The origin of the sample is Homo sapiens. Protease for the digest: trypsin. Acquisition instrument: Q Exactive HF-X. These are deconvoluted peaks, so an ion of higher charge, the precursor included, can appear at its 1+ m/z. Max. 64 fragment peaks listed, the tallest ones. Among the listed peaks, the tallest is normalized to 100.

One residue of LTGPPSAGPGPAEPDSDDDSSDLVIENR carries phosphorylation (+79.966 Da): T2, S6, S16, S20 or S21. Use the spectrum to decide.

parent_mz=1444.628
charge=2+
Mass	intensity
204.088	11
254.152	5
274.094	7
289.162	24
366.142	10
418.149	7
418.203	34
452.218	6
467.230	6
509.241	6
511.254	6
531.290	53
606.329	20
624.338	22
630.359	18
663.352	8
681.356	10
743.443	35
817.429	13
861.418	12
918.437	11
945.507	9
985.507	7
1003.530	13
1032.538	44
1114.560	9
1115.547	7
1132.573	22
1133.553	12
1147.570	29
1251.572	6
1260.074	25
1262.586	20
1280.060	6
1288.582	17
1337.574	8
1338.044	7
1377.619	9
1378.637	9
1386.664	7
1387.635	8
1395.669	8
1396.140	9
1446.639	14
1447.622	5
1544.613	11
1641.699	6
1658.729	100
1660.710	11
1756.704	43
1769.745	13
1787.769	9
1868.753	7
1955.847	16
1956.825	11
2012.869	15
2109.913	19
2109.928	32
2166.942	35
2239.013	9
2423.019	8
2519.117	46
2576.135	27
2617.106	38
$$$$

With the modification at S16, the peptide reads LTGPPSAGPGPAEPDS[Phospho]DDDSSDLVIENR. The assignment to S16 agrees with y9 at 1032.538, y10 at 1147.570 and y11 at 1262.586, while the assignment to S20 does not. Checked against y9 at 1032.538, y10 at 1147.570 and y11 at 1262.586: S16 fits, no fit for S21. S16, not S6, is consistent with b7 at 624.338, b13 at 1132.573 and y15 at 1756.704.

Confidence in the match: secure
Fragment assignments:
289.162 y2
418.203 y3
531.290 y4
630.359 y5
743.443 y6
945.507 y8
1032.538 y9
1147.570 y10
1262.586 y11
1377.619 y12
1544.613 y13
1756.704 y15
2423.019 y23
2617.106 y25
1337.574 y26++
624.338 b7
681.356 b8
1003.530 b12
1132.573 b13
1446.639 y13-H3PO4
1658.729 y15-H3PO4
1787.769 y16-H3PO4
1955.847 y18-H3PO4
2012.869 y19-H3PO4
2109.913 y20-H3PO4
2166.942 y21-H3PO4
2519.117 y25-H3PO4
1260.074 y25-H3PO4++
2576.135 y26-H3PO4
1288.582 y26-H3PO4++
254.152 b3-H2O
606.329 b7-H2O
663.352 b8-H2O
817.429 b10-H2O
985.507 b12-H2O
1114.560 b13-H2O
452.218 int(PGPAE)
467.230 int(PSAGPG)